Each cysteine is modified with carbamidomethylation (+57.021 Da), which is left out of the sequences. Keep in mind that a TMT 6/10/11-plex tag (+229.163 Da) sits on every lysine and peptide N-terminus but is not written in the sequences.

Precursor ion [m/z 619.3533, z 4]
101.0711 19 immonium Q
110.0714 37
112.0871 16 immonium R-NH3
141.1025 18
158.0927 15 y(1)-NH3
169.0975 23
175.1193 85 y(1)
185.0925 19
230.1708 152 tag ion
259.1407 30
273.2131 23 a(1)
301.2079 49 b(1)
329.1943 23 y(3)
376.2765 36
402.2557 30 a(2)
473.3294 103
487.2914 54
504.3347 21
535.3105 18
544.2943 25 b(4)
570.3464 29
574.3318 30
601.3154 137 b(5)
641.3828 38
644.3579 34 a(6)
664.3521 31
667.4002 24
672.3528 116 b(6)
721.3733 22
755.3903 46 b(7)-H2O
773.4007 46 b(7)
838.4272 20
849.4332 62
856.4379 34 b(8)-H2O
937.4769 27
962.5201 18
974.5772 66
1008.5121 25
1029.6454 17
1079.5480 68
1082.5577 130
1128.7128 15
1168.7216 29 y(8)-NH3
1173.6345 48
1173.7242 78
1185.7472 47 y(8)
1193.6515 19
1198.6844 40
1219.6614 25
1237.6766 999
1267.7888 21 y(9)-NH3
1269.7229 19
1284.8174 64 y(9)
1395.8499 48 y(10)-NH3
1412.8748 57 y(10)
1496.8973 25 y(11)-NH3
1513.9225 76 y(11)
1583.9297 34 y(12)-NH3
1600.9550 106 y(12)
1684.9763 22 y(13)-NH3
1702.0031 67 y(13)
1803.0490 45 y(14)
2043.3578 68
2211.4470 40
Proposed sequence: AEGGGATTSTQVMVIKRPGR [99%]
Modified residues: only the fixed ones
Theoretical neutral mass: 2473.3841 Da
Precursor mass error: +0.0 ppm
Matched intensity: 39%
Cleavages seen: 12 of 19
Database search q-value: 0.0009
Neutral mass: 2473.384 Da
Order not shown by the fragments: E2-G4, M13-R17, P18-G19

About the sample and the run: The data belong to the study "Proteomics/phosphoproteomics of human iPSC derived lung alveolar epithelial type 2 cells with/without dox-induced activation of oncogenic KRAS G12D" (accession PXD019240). Material from Homo sapiens was analysed. The sample: strain: iPSC line with NKX2-1 GFP and SFTPC tdTomato reporters; material: iPSC-derived alveolar epithelial type 2 cells; genotype: doxycycline-inducible KRAS G12D in AAVS1; extract: whole proteome; tmt mix: doxycycline vs vehicle. Digestion: trypsin. Mass spectrometer: Q Exactive HF-X. Note that fragments of known charge are reported as if singly charged.